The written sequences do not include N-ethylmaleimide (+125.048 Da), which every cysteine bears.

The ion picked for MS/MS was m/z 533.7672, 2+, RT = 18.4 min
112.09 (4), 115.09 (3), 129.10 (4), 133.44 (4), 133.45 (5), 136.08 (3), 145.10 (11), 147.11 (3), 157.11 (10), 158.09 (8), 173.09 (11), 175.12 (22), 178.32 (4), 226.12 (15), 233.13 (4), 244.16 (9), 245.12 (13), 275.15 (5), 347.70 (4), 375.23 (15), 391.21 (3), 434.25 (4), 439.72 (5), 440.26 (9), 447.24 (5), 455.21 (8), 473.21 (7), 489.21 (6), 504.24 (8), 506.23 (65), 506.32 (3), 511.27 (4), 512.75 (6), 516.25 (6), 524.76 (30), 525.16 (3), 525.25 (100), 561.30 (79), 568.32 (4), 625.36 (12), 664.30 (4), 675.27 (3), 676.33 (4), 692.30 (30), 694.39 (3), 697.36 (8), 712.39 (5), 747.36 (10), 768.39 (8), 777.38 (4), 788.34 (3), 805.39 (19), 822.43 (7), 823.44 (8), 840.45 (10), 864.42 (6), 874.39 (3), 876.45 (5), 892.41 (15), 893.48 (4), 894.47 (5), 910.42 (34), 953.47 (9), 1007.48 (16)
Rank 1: RYADGELSR 99%
Modified residues: none
Elemental formula: C44H71N15O16
Calculated mass: 1065.5203 Da
Intensity explained: 65%
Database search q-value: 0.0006
Order not fixed by the main ion series: G5-E6
Peak assignments:
ion	m/z
y1	175.12
y3	375.23
y5	561.30
y6	676.33
y7	747.36
y8	910.42
b3	391.21
b4	506.23
b6	692.30
b7	805.39
b8	892.41
y1-H2O	157.11
y1-NH3	158.09
y2-NH3	245.12
b4-NH3	489.21
b6-NH3	675.27
a6	664.30
a8	864.42
precursor-H2O++	524.76
precursor-NH3++	525.25
Imm-R-NH3	112.09
Imm-Y	136.08
Likely co-fragmented peptide: IGQAEQPAPR, charge 2, m/z 533.79; its peaks: y4 440.26, y5 568.32, y6 697.36, y7 768.39, y9 953.47

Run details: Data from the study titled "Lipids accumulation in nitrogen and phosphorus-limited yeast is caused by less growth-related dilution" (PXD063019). The study covers Yarrowia lipolytica and Rhodotorula toruloides. Sample details: strain: IFO0880; material: cells; method: label-free data-dependent acquisition, Orbitrap Fusion Lumos. Digestion was done with trypsin. Peptide fragmentation: HCD.